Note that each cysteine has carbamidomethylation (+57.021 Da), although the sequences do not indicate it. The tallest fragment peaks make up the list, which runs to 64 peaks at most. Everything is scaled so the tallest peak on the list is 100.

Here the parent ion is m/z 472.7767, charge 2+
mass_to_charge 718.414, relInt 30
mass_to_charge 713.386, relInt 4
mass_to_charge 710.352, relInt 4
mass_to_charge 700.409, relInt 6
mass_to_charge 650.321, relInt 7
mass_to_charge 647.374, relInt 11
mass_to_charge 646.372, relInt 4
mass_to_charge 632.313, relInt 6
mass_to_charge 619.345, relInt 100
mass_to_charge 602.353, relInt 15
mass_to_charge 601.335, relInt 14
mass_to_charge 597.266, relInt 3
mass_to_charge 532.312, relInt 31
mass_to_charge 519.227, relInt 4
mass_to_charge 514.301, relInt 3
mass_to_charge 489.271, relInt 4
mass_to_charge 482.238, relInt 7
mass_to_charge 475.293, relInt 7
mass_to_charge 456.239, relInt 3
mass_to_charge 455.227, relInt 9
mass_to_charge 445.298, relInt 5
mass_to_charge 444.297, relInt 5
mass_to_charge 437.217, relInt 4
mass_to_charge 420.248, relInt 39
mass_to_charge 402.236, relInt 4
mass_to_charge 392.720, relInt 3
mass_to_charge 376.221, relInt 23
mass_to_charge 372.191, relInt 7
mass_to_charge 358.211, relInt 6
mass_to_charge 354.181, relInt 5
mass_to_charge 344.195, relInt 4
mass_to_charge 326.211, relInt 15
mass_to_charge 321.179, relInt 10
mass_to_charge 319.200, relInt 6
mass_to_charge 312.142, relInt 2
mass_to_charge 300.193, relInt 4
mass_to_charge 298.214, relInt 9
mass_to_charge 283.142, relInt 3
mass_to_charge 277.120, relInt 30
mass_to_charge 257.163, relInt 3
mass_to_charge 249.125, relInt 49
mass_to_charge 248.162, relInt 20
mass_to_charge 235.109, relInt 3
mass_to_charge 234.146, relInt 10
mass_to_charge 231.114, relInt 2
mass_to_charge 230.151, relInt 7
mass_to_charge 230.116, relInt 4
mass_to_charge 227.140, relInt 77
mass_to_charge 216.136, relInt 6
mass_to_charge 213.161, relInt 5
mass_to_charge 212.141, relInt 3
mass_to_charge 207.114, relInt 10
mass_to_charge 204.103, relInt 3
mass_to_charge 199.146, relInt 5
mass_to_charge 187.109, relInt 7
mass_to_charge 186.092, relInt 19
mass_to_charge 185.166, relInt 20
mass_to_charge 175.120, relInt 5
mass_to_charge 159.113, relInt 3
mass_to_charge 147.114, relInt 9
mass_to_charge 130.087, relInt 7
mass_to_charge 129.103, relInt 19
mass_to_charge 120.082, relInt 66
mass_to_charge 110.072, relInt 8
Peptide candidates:
#1 [Acetyl]-ALVSGVGATK 99%
Mods: acetylation on the N-terminus | Elemental formula: C41H73N11O14 | Theoretical neutral mass: 943.5338 Da | Matched intensity: 53% | Bond coverage: 8 of 9 | Protein match: Endonuclease/exonuclease/phosphatase family domain-containing protein 1 (EEPD1, Q7L9B9) | Protein positions: 81-90 | Protein's organism: Homo sapiens | Neutral mass: 943.539 Da
Ions assigned: y1-H2O+ 129.103; y1-NH3+ 130.087; y1+ 147.114; internal-VS-CO 159.113; internal-LV-CO 185.166; internal-VS 187.109; a2+ 199.146; internal-LV 213.161; b2+ 227.140; internal-GAT 230.116; y2-H2O+ 230.151; y2+ 248.162; a3+ 298.214; internal-LVS 300.193; y3+ 319.200; b3+ 326.211; y4-H2O+ 358.211; y4+ 376.221; y5+ 475.293; y6-H2O+ 514.301; y6+ 532.312; y7-H2O+ 601.335; y7+ 619.345; y8-H2O+ 700.409; y8+ 718.414

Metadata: The specimen is from Homo sapiens. Ions fragmented via HCD.